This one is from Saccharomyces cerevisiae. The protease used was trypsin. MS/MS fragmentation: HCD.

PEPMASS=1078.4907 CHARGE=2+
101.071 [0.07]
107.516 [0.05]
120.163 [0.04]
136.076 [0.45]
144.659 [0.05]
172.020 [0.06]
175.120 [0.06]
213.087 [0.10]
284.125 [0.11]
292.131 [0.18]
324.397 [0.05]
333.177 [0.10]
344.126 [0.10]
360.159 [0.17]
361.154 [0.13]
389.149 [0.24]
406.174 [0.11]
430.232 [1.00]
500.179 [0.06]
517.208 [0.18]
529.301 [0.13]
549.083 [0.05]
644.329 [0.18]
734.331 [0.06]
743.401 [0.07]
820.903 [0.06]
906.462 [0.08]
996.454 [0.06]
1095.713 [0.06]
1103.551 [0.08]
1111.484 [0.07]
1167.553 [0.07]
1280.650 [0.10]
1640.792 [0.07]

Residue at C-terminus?
The residue is lysine (K).

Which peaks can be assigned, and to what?
y3: 333.177
y4: 430.232
y5: 529.301
y6: 644.329
y7: 743.401
y8: 906.462
y10: 1167.553
b3: 389.149
b4: 517.208
y10-CH4SO: 1103.551
b4-NH3: 500.179
a3: 361.154
internal PD: 213.087
internal PGE: 284.125
internal YQ: 292.131
internal PDF: 360.159
internal NYQ: 406.174
imm(Q): 101.071
imm(Y): 136.076

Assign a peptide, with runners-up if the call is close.
[Gln->pyro-Glu]-QNYQPDFINM[Oxidation]YVDVPGEK (0.99)